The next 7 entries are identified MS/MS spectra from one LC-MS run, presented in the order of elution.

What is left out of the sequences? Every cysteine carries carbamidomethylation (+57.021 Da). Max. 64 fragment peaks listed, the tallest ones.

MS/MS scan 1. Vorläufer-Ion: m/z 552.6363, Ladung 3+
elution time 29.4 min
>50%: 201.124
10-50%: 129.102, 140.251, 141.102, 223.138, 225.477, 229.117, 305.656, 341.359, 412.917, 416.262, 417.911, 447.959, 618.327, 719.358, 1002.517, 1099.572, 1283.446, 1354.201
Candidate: DIISKPPSVTSDAAVR, 0.90
Precursor error: -1.2 ppm | Intensity explained: 54%
Explained peaks:
a2+	201.124
b2+	229.117
y4+	416.262
y6+	618.327
y7+	719.358
y10+	1002.517
y11+	1099.572

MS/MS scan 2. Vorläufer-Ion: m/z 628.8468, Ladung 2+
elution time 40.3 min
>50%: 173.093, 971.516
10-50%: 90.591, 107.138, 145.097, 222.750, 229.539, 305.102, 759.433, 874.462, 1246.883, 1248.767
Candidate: TAIPDAAIESIR, 0.90
Precursor error: +1.5 ppm | Intensity explained: 65%
Explained peaks:
a2+	145.097
b2+	173.093
y7+	759.433
y8+	874.462
y9+	971.516

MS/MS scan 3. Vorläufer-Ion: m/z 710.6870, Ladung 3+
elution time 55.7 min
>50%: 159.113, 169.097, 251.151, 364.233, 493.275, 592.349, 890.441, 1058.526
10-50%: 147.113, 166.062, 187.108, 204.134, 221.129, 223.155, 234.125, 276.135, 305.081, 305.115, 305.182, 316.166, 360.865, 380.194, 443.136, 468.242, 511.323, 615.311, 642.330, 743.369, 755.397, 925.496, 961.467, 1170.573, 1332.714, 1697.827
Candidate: IHLEVYSTEPAFQFYTGK, 0.99
Precursor error: -3.7 ppm | Intensity explained: 75%
Explained peaks:
y1+	147.113
int. PA	169.097
y2-NH3+	187.108
y2+	204.134
a2+	223.155
b2+	251.151
int. FQ	276.135
y3+	305.182
int. PAF	316.166
b3+	364.233
int. HLE	380.194
y4+	468.242
b4+	493.275
b5+	592.349
y5+	615.311
y6+	743.369
b6+	755.397
y7+	890.441
y8+	961.467
y9+	1058.526

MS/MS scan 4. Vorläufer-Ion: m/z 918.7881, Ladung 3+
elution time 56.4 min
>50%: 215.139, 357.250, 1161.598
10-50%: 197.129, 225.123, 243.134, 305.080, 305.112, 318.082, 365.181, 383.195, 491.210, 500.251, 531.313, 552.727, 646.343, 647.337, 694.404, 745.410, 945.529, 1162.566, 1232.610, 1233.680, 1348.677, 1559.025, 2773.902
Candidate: ELGTYGNLRPCNFASESLVDSSPLK, 0.90
Precursor error: +3.4 ppm | Intensity explained: 63%
Explained peaks:
a2+	215.139
b2-H2O+	225.123
b2+	243.134
y3+	357.250
b4-H2O+	383.195
y5+	531.313
y6+	646.343
y7+	745.410
y9+	945.529
y11+	1161.598

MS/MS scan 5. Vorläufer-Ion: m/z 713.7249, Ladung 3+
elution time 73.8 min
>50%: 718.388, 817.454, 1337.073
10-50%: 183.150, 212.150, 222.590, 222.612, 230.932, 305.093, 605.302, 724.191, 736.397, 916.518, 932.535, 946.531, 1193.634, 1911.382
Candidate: RYGLDIVVYNPLAGGLFSGK, 0.90
Precursor error: +0.2 ppm | Intensity explained: 53%
Explained peaks:
b5+	605.302
b6+	718.388
y8+	736.397
b7+	817.454
b8+	916.518
y10+	946.531
b10+	1193.634

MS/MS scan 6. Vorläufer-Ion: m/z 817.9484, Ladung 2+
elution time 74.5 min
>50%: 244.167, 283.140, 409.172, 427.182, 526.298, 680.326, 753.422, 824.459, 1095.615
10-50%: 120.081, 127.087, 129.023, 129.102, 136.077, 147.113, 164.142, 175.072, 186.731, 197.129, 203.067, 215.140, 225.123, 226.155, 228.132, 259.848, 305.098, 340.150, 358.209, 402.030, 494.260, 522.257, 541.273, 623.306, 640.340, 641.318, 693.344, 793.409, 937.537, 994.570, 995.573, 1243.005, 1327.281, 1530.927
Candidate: (pyro)-QIDSITGLALNPANPK, 0.90
Precursor error: +9.0 ppm | Intensity explained: 83%
Explained peaks:
y1-H2O+	129.102
y1+	147.113
int. DS-CO	175.072
a2+	197.129
int. DS	203.067
int. IT	215.140
b2+	225.123
y2-H2O+	226.155
int. LN	228.132
y2+	244.167
int. NPA	283.140
b3+	340.150
y3+	358.209
b4-H2O+	409.172
b4+	427.182
b5-H2O+	522.257
y5+	526.298
b6-H2O+	623.306
y6+	640.340
b6+	641.318
b7-H2O+	680.326
y7+	753.422
b8-H2O+	793.409
y8+	824.459
y9+	937.537
y10+	994.570
y10+ isotope	995.573
y11+	1095.615

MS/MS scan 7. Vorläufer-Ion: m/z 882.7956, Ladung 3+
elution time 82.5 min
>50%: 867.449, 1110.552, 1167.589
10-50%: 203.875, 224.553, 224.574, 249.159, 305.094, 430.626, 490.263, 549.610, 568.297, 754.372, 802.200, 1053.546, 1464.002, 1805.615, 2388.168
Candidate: YLGNTGLQVSVFSLGGWLTYGGTQK, 0.90
Precursor error: +6.0 ppm | Intensity explained: 57%
Explained peaks:
a2+	249.159
y5+	490.263
y7+	754.372
y8+	867.449
y9+	1053.546
y10+	1110.552
y11+	1167.589

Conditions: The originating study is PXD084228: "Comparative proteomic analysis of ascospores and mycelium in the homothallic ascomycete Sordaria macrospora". Taxon: Sordaria macrospora. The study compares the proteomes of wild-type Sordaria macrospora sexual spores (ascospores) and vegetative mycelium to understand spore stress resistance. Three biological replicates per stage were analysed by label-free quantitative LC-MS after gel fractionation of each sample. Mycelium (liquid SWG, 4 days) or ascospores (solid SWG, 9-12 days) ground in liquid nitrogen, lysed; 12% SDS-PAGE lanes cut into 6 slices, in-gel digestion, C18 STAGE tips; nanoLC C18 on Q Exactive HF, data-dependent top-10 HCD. The sample: genotype: wild type; medium: SWG medium. Digestion protease: trypsin. The instrument was Q Exactive HF, and the fragmentation method was HCD.